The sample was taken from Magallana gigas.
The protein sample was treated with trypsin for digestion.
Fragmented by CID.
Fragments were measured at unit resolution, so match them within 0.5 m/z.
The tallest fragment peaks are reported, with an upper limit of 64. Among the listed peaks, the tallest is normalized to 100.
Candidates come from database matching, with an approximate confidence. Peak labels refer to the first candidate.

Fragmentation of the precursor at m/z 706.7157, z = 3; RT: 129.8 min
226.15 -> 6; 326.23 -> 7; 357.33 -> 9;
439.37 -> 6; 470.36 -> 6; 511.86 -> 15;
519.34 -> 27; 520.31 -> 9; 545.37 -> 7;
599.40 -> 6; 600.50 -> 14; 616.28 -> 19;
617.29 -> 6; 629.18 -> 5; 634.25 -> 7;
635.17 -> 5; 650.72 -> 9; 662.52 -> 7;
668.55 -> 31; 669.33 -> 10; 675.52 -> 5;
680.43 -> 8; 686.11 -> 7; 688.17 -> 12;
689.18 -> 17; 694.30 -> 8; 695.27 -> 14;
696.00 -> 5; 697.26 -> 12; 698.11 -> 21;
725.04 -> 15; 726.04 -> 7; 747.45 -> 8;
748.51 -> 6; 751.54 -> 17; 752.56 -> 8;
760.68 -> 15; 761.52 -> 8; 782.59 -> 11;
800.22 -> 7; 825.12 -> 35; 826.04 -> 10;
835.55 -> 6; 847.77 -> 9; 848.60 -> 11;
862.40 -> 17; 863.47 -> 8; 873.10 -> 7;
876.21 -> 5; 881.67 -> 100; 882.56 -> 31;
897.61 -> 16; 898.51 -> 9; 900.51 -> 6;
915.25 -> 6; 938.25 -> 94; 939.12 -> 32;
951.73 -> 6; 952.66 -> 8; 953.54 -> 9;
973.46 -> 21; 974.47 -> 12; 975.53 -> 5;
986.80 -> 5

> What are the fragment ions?
519.34 -> y4, 634.25 -> y5, 747.45 -> y6, 862.40 -> y7, 545.37 -> y9++, 760.68 -> y13++, 825.12 -> y14++, 881.67 -> y15++, 938.25 -> y16++, 668.55 -> y17+++, 357.33 -> b3, 470.36 -> b4, 599.40 -> b5, 900.51 -> b8, 986.80 -> b17++, 616.28 -> y5-H2O, 751.54 -> y13-H2O++, 226.15 -> b2-H2O, 520.31 -> y4 isotope, 863.47 -> y7 isotope

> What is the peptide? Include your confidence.
- DKILETSLENLDLDPFKK [99%]

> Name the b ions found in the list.
b3, b4, b5, b8 and b17.

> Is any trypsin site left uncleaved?
2; cleavage was missed after K2 and K17.

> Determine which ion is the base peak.
Peak m/z 881.67 -> y15++: the last 15 residues (LETSLENLDLDPFKK), charge 2+.

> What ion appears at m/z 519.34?
The identity of the m/z 519.34 peak is y4: the last 4 residues (PFKK), charge 1+.